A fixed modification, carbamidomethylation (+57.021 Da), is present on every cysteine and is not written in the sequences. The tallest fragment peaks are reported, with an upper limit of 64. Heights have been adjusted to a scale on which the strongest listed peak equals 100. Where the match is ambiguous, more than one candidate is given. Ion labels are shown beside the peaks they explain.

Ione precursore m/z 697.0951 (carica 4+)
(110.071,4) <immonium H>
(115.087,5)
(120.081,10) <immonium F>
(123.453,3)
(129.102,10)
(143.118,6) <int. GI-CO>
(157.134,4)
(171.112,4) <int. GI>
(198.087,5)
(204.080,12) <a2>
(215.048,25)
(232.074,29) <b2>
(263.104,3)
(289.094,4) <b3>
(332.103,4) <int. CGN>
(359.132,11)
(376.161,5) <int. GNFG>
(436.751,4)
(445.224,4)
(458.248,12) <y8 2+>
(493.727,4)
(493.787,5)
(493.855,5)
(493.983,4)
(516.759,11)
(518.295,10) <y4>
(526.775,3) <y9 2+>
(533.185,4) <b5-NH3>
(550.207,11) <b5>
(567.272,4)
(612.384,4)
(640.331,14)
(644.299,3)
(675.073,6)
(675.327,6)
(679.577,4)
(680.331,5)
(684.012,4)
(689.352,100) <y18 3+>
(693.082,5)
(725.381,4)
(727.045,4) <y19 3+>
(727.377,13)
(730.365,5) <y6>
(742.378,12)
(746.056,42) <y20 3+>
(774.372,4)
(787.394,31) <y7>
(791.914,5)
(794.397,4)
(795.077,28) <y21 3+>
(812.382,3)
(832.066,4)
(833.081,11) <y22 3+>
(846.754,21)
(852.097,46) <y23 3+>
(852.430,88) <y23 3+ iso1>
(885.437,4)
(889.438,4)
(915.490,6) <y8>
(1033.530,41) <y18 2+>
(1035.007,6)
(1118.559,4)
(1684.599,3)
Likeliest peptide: ACGNFGIPCELRVTSAHKGPDETLR
Estimated probability: 0.90
Molecular formula: C117H189N37O38S2; Monoisotopic mass: 2784.3436 Da; Precursor error: +2.8 ppm; Explained intensity: 68%; Protein: Bifunctional phosphoribosylaminoimidazole carboxylase/phosphoribosylaminoimidazole succinocarboxamide synthetase (PAICS, P22234); Residues: 287-311; Taxon: Homo sapiens

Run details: Sample: Homo sapiens. Conditions of this sample: clinical group: acute myeloid leukemia; method: Q Exactive LC-MS/MS. Digestion: trypsin. Tandem mass spectra were obtained by HCD.